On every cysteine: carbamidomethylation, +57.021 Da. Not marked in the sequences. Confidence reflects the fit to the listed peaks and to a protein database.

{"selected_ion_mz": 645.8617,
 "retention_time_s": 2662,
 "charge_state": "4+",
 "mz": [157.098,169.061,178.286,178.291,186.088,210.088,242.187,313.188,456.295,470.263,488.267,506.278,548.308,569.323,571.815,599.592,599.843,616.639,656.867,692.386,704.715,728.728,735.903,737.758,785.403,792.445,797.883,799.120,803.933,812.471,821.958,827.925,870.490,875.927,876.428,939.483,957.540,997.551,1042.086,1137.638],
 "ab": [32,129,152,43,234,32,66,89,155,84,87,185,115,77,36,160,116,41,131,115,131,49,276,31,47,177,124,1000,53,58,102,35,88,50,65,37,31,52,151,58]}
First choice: GQPSKPFVGVLSAGINAASPNKELAK
Confidence in the match: 90%
Lower-ranked matches: -
Modified residues: none
Chemical formula: C115H190N32O35
Theoretical neutral mass: 2579.4071 Da
Bonds covered: 10 of 25
Protein match: Maltose/maltodextrin-binding periplasmic protein (malE, P0AEY0)
Protein positions: 278-303
Protein's organism: Escherichia coli
Fragment matches:
internal VG	157.098
b2-NH3	169.061
b2	186.088
internal PSK	313.188
y10-NH3++	506.278
y11++	571.815
y24++++	599.592
y24++++ isotope	599.843
y13++	656.867
y14++	692.386
y15++	735.903
y22+++	737.758
y16++	792.445
y24+++	799.120
b17-NH3++	803.933
y18++	870.490
y9	957.540
b10	997.551
y21++	1042.086

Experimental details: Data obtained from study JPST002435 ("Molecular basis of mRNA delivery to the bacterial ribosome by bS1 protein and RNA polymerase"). The specimen is from Escherichia coli. Experimental condition: fraction: peptide SEC fraction 7. Enzymatic digestion was performed using trypsin. Measured on Orbitrap Fusion Lumos (HCD).